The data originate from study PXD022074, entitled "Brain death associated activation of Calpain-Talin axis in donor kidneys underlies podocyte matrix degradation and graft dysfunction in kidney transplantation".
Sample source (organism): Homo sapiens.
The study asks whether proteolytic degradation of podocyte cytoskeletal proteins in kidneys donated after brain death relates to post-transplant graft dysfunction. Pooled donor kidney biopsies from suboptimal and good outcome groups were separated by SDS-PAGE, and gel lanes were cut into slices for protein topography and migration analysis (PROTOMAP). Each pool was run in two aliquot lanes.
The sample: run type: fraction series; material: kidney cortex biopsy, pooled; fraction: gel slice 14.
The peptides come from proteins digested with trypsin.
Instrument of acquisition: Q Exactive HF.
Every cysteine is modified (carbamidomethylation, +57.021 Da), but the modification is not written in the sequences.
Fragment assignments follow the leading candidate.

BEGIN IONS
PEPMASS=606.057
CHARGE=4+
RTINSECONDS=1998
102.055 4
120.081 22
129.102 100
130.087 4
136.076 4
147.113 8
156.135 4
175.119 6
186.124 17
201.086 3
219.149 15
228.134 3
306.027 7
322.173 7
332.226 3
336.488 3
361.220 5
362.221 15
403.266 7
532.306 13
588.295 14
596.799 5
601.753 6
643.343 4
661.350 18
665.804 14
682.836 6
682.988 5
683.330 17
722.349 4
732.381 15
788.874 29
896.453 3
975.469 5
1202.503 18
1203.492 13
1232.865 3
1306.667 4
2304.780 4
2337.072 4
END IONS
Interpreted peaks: 129.102 [y1-H2O], 788.874 [b14++], 120.081 [imm(F)], 661.350 [y6], 732.381 [y7], 219.149 [a2], 532.306 [y5], 147.113 [y1], 403.266 [y4], 322.173 [y6-H2O++], 682.836 [b12++], 975.469 [y18++], 682.988 [y19+++], 130.087 [y1-NH3], 136.076 [imm(Y)], 102.055 [imm(E)], 643.343 [y6-H2O], 722.349 [b13-H2O++], 332.226 [y3], 228.134 [b4-NH3++]
Top hit: FVKPGAENSRDYPDLAEEAGKK
ID confidence: fairly high, 90%
Modifications: none
Elemental formula: C106H165N29O36
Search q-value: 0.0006
From protein: Sterol carrier protein 2 (SCP2, P22307)
Protein positions: 24-45
Neutral mass: 2420.199 Da